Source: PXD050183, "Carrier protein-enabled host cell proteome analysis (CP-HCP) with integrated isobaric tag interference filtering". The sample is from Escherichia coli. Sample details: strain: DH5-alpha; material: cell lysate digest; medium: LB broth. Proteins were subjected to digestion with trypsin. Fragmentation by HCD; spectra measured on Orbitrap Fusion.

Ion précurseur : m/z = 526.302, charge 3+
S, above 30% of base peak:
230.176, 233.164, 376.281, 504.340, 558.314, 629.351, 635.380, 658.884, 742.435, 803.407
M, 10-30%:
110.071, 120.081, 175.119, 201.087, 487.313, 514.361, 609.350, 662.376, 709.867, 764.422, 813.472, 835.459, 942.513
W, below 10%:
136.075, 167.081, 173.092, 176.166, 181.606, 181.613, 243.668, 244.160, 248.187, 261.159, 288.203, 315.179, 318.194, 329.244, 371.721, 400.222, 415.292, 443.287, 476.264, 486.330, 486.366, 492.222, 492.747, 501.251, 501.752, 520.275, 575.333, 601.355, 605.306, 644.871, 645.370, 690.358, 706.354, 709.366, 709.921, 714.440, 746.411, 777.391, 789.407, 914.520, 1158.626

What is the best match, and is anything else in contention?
{"[TMT6plex]-VNDAIAEMQK[TMT6plex]": "99%"}

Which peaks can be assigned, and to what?
int. AE-CO	173.092
int. AE	201.087
y(2)-NH3²⁺	244.160
y(3)²⁺	318.194
b(1)	329.244
y(1)	376.281
a(2)	415.292
b(2)	443.287
y(2)-H2O	486.330
y(2)-NH3	487.313
y(2)	504.340
b(3)	558.314
a(4)	601.355
b(4)	629.351
y(3)	635.380
a(5)	714.440
b(5)	742.435
y(4)-H2O	746.411
y(4)	764.422
b(6)	813.472
y(5)	835.459
a(7)	914.520
b(7)	942.513

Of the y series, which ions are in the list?
y1, y2, y3, y4 and y5.

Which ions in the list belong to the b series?
b1, b2, b3, b4, b5, b6 and b7.

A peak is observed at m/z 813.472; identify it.
m/z 813.472 is assigned as b(6), that is, the first 6 residues (VNDAIA), charge 1+.

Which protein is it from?
L-cystine-binding protein TcyJ (tcyJ, P0AEM9), residues 239 to 248.